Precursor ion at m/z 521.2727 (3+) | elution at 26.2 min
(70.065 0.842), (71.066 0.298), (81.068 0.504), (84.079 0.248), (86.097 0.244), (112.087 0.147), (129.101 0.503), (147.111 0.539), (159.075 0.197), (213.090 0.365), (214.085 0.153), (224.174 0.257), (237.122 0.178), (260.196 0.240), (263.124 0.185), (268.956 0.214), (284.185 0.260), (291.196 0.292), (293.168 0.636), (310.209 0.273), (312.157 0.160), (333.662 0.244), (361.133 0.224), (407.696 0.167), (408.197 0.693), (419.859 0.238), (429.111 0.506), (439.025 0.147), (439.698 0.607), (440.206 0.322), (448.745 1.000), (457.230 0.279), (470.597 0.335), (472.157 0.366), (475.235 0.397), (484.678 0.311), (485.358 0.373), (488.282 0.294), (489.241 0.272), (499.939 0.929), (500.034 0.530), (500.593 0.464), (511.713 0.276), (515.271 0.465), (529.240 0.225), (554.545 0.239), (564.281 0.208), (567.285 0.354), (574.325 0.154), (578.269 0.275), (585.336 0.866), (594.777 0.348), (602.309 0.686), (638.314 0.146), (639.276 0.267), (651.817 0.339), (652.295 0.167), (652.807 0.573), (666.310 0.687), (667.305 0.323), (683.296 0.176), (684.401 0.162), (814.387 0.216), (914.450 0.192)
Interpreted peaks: y1+ at 147.111; y2+ at 260.196; y5+ at 488.282; y6+ at 585.336; y6++ at 293.168; y7+ at 684.401; y9++ at 448.745; b6+ at 666.310; b6++ at 333.662; b8++ at 439.698; b9++ at 489.241; b12++ at 594.777; y1-H2O+ at 129.101; b6-CH4SO+ at 602.309; b10-NH3++ at 529.240; a6+ at 638.314; p-H2O+++ at 515.271; internal PDV at 312.157; immonium P at 70.065; immonium K-NH3 at 84.079; immonium L/I at 86.097; immonium R-NH3 at 112.087
Best match: AGRPM[+15.9949]HPDVPGGNLK
Conf.: 0.90
Lower-ranked matches: none in contention
Modifications: oxidation on M5
Theoretical neutral mass: 1560.7831 Da
Precursor error: +8.4 ppm
Explained intensity: 42%
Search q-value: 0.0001
From protein: Small ribosomal subunit protein eS6 (rps6E, I3R5R7)
Protein positions: 59-73
Species: Haloferax mediterranei
Neutral mass: 1560.796 Da

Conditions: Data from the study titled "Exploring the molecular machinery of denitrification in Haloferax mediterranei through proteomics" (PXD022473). Organism(s): Haloferax mediterranei ATCC 33500. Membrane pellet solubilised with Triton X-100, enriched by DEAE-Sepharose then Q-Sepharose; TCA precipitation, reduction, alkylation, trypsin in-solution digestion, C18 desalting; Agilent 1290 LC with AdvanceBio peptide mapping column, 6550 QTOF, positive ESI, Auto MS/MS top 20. Experimental condition: strain: R-4 (ATCC 33500); material: membrane fraction (detergent micelles); genotype: wild type; treatment: anaerobic with 50 mM nitrate (denitrifying); time: 6 days anaerobic incubation; medium: 20% salt water with 0.5% yeast extract; extract: Triton X-100 solubilised membrane proteins; method: reversed-phase peptide LC, positive ESI QTOF, Auto MS/MS. The protease here was trypsin. The data were collected using CID fragmentation.